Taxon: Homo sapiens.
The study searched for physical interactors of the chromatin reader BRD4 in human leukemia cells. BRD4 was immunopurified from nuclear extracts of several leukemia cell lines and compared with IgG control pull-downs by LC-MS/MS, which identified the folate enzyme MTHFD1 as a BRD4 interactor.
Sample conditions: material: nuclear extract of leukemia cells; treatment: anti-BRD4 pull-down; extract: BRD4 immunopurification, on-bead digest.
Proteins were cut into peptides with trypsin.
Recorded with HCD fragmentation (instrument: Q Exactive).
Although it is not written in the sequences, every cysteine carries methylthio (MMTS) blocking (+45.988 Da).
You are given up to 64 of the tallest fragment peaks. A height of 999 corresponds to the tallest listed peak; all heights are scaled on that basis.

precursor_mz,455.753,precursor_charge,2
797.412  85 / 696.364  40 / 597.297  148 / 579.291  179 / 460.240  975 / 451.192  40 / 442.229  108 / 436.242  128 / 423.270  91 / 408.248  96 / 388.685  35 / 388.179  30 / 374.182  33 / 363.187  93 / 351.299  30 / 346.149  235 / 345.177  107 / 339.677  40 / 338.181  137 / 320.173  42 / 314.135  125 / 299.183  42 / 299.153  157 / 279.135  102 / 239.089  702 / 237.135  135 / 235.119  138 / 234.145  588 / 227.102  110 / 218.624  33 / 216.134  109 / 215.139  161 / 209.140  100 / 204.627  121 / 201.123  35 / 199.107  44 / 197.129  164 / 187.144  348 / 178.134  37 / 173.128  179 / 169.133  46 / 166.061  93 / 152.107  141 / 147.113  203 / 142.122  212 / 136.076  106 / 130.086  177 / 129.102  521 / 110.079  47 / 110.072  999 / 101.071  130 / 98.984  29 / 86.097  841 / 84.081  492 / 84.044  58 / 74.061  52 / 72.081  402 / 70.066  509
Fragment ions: 147.113 [y1 +K]; 234.145 [y2 +S]; 363.187 [y3 +E]; 460.240 [y4 +P]; 597.297 [y5 +H]; 299.153 [y5++]; 696.364 [y6 +V]; 797.412 [y7 +T]; 215.139 [b2 +LT]; 129.102 [y1-H2O]; 130.086 [y1-NH3]; 216.134 [y2-H2O]; 345.177 [y3-H2O]; 442.229 [y4-H2O]; 579.291 [y5-H2O]; 197.129 [b2-H2O]; 187.144 [a2]; 173.128 [internal-TV-CO]; 199.107 [internal-PE-CO]; 201.123 [internal-TV]; 209.140 [internal-VH-CO]; 227.102 [internal-PE]; 235.119 [internal-HP]; 237.135 [internal-VH]; 314.135 [internal-PES]; 320.173 [internal-TVH-H2O]; 338.181 [internal-TVH]; 451.192 [internal-HPES]; 70.066 [immonium P]; 72.081 [immonium V]; 74.061 [immonium T]; 84.044 [immonium E-H2O]; 84.081 [immonium K-NH3]; 86.097 [immonium L/I]; 110.072 [immonium H]
Top candidate: LTVHPESK
ID confidence: 0.99
PTMs: none | Calculated monoisotopic mass: 909.4920 Da | Matched intensity: 77% | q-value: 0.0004 | Protein match: Pinin (PNN, Q9H307) | Species: Homo sapiens | Neutral mass: 909.491 Da | Specificity: one end was not made by the enzyme | Residues whose order the peaks leave open: none